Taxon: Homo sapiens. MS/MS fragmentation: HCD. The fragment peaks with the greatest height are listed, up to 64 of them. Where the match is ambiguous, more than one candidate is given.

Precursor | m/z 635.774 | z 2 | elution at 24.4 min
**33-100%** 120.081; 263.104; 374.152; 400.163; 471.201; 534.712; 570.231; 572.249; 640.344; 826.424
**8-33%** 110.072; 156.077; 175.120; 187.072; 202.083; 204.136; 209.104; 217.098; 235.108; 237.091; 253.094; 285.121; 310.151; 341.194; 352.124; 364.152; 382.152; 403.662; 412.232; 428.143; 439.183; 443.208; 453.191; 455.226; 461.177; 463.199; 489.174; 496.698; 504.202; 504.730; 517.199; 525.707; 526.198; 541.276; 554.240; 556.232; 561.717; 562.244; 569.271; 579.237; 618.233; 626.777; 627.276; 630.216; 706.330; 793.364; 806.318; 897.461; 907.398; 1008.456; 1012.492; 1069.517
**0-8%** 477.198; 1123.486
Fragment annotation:
m/z 455.226: y4+
m/z 569.271: y5+
m/z 706.330: y6+
m/z 793.364: y7+
m/z 907.398: y8+
m/z 1008.456: y9+
m/z 504.730: y9++
m/z 1123.486: y10+
m/z 562.244: y10++
m/z 263.104: b2+
m/z 364.152: b3+
m/z 477.198: b8++
m/z 534.712: b9++
m/z 570.231: b10++
m/z 525.707: b9-H2O++
m/z 526.198: b9-NH3++
m/z 561.717: b10-NH3++
m/z 235.108: a2+
m/z 626.777: precursor-H2O++
m/z 110.072: Imm-H
m/z 120.081: Imm-F
m/z 627.276: precursor-H2O++ iso1
Shortlist: {"FDTNSHNHDAL": "90%"}
Chemical formula: C53H75N17O20
Monoisotopic mass: 1269.5374 Da
Cleavages seen: 10 of 10
Precursor neutral mass: 1269.533 Da
Residues whose order the peaks leave open: none